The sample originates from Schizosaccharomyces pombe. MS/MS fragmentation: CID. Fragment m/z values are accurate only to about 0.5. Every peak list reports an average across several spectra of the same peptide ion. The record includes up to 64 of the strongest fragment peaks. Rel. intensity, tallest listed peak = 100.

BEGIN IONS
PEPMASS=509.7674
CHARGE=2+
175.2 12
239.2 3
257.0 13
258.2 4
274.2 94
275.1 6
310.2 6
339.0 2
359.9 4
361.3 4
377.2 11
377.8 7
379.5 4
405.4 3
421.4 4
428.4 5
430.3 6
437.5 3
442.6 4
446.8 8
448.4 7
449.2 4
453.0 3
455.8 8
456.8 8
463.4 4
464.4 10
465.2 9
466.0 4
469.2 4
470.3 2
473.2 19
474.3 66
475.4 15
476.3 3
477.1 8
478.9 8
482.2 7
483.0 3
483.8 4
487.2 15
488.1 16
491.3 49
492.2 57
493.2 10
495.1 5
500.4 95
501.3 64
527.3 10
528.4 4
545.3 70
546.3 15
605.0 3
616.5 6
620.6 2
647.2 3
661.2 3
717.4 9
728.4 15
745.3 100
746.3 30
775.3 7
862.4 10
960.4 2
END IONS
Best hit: RSVSDAEVR - high
Formula: C40H71N15O16
Explained intensity: 55%
Protein match: Cell division cycle protein 48 (cdc48, Q9P3A7)
Position in protein: 765-773
Identified fragments:
175.2 → y1
274.2 → y2
430.3 → b4
474.3 → y4
475.4 → y4 13C
500.4 → parent-H2O²⁺
527.3 → b5-H2O
545.3 → b5
546.3 → b5 13C
717.4 → a7
728.4 → b7-NH3
745.3 → b7
746.3 → b7 13C
862.4 → y8